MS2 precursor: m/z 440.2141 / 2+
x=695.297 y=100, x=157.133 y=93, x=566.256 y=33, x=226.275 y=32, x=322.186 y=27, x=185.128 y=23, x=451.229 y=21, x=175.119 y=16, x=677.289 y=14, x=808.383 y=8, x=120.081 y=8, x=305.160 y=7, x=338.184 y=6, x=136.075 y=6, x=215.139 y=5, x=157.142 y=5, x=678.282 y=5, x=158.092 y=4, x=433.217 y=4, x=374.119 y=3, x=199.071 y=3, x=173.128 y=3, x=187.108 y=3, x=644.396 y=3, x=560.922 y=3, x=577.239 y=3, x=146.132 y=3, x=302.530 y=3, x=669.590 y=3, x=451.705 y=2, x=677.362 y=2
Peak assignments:
175.119 y1
322.186 y2
451.229 y3
566.256 y4
695.297 y5
808.383 y6
185.128 b2
158.092 y1-17
305.160 y2-17
433.217 y3-18
677.289 y5-18
157.133 a2
374.119 int. EDE
120.081 Imm-F
Top hit: ALEDEFR, probability 99%
Chemical formula: C38H58N10O14
Precursor mass error: +0.3 ppm
Matched intensity: 80%
Cleavages seen: 6 of 6
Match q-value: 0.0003
Source protein: H(+)-transporting two-sector ATPase (CHLRE_10g461050v5, A8I164)
Species: Chlamydomonas reinhardtii
Order taken from the database: none

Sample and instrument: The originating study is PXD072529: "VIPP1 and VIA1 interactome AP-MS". Organisms in this study: Synechocystis sp. PCC 6803 and Chlamydomonas reinhardtii. The sample: extract: co-immunoprecipitation eluate, in-gel trypsin digest. Peptides were produced with trypsin as the protease. The experiment used HCD for fragmentation.